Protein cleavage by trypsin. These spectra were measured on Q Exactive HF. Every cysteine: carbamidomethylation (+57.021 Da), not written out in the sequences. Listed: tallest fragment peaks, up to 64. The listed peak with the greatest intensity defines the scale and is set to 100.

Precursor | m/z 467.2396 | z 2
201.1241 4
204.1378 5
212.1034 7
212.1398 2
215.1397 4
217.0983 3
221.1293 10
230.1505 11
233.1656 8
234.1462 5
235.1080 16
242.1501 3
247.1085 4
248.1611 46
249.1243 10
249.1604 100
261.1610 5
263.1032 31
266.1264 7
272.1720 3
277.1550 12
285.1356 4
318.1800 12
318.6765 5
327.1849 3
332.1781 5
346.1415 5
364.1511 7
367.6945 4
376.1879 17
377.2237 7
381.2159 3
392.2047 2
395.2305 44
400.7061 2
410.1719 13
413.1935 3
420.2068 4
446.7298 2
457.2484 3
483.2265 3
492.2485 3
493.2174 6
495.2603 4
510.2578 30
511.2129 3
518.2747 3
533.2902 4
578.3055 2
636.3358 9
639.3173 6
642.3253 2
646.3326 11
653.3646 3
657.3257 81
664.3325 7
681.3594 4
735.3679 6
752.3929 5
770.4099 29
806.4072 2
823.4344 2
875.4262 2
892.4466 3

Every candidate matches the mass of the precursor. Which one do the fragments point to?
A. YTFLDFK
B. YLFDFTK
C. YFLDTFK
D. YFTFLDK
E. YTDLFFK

Chosen: B (YLFDFTK). Count of matched b and y ions: 1 for A, 6 for B, 3 for C, 1 for D and 1 for E.

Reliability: 0.99
Interpreted peaks: 221.1293 int(FT-CO) | 230.1505 y2-H2O | 233.1656 int(LF-CO) | 235.1080 int(FD-CO) | 248.1611 y2 | 249.1243 int(FT) | 249.1604 a2 | 261.1610 int(LF) | 263.1032 int(FD) | 277.1550 b2 | 346.1415 int(DFT-H2O) | 364.1511 int(DFT) | 376.1879 int(LFD) | 377.2237 y3-H2O | 395.2305 y3 | 410.1719 int(FDF) | 492.2485 y4-H2O | 510.2578 y4 | 639.3173 y5-H2O | 657.3257 y5 | 752.3929 y6-H2O | 770.4099 y6